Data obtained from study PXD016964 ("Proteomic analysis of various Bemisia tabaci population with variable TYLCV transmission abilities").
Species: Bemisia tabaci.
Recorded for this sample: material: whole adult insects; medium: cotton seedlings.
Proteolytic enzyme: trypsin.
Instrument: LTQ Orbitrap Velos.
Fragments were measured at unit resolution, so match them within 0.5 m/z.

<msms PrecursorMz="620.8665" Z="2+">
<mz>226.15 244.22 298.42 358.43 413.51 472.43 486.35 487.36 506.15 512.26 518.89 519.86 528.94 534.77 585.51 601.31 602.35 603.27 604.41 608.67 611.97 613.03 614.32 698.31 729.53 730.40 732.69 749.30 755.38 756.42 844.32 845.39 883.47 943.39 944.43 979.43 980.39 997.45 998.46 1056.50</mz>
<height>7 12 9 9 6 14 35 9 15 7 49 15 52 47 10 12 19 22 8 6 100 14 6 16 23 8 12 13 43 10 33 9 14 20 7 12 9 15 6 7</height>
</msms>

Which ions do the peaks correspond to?
m/z 244.22: y(2)+ +PK
m/z 486.35: y(4)+ +KN
m/z 601.31: y(5)+ +D
m/z 729.53: y(6)+ +K
m/z 844.32: y(7)+ +D
m/z 943.39: y(8)+ +V
m/z 472.43: y(8)++
m/z 1056.50: y(9)+ +L
m/z 528.94: y(9)++
m/z 585.51: y(10)++ +L
m/z 512.26: b(5)+
m/z 755.38: b(7)+ +KD
m/z 883.47: b(8)+ +K
m/z 997.45: b(9)+ +N
m/z 226.15: y(2)-H2O+
m/z 979.43: b(9)-H2O+
m/z 611.97: precursor-H2O++
m/z 487.36: y(4)+ 13C
m/z 730.40: y(6)+ 13C
m/z 756.42: b(7)+ 13C
m/z 845.39: y(7)+ 13C
m/z 944.43: y(8)+ 13C
m/z 980.39: b(9)-H2O+ 13C
m/z 998.46: b(9)+ 13C

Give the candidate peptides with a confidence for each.
  ALLVDKDKNPK, very strong

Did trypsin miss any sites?
No cut occurred after K6 and K8, so the count is 2.

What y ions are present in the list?
y2, y4, y5, y6, y7, y8, y9 and y10.